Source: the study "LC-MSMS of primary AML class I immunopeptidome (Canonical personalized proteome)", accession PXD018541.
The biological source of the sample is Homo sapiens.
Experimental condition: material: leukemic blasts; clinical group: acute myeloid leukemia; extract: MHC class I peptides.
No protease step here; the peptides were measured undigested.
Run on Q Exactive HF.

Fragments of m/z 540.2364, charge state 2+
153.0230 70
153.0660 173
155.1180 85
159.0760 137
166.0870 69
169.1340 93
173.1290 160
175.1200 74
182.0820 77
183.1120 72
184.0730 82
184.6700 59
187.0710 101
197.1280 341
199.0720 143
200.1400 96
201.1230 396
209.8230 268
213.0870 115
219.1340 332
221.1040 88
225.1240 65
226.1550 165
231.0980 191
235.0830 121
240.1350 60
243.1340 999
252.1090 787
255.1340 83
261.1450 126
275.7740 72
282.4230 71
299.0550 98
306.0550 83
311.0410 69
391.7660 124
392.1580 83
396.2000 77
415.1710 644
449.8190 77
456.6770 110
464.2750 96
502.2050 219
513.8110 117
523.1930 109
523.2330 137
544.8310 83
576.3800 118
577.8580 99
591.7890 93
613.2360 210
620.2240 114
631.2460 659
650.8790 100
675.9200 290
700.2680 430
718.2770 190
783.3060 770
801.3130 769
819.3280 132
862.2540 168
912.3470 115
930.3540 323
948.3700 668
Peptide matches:
1. NHYSESTEL | 99%
Formula: C45H66N12O19; Theoretical neutral mass: 1078.4567 Da; Error: +1.4 ppm; Matched intensity: 50%; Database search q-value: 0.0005; Neutral mass: 1078.458 Da
Peaks accounted for: {"internal TE-H2O": 213.0870, "internal TE": 231.0980, "b2-NH3+": 235.0830, "y2-H2O+": 243.1340, "b2+": 252.1090, "y2+": 261.1450, "b3+": 415.1710, "b4+": 502.2050, "b5-H2O+": 613.2360, "b5+": 631.2460, "b6-H2O+": 700.2680, "b6+": 718.2770, "b7-H2O+": 801.3130, "b7+": 819.3280, "b8-H2O+": 930.3540, "b8+": 948.3700}